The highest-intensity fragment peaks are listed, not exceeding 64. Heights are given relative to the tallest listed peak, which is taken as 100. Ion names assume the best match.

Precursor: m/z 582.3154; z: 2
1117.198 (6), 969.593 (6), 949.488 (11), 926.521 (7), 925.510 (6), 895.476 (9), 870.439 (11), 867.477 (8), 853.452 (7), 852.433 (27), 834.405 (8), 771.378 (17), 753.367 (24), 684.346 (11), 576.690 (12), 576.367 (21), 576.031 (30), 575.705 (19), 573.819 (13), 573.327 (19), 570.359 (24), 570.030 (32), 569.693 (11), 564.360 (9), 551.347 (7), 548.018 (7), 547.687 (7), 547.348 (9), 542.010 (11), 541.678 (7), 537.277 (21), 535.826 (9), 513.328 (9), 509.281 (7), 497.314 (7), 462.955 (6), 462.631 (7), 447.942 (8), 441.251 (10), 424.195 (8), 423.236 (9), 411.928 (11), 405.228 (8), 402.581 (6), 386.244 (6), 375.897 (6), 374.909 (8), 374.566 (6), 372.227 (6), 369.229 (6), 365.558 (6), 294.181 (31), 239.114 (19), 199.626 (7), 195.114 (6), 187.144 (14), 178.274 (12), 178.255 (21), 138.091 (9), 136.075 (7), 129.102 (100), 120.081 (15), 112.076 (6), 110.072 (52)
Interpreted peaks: y2 +KF (294.181), y8 (925.510), b2 +HT (239.114), b4 +AN (424.195), b5 +I (537.277), b6 +F (684.346), b7 +S (771.378), b8 +V (870.439), b7-18 (753.367), b8-18 (852.433), a5 (509.281), imm H (110.072), imm F (120.081), y8+i (926.521)
Sequences that fit:
1. HTANIFSVKF (99%)
Modifications: none
Theoretical neutral mass: 1162.6135 Da
Precursor error: +2.4 ppm
Explained intensity: 30%
Cleavages seen: 6 of 9
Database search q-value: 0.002
Source protein: WD and tetratricopeptide repeats protein 1 (WDTC1, Q8N5D0)
Organism: Homo sapiens
Measured neutral mass: 1162.616 Da

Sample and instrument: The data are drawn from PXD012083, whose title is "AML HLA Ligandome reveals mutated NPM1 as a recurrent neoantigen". Taxonomy: Homo sapiens. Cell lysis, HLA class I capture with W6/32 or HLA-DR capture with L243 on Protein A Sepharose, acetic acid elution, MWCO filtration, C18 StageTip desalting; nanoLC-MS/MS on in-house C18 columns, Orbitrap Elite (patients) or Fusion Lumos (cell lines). Recorded for this sample: clinical group: acute myeloid leukemia; extract: HLA-bound peptides (immunoprecipitation). Digestion enzyme: none used. The fragmentation method was HCD.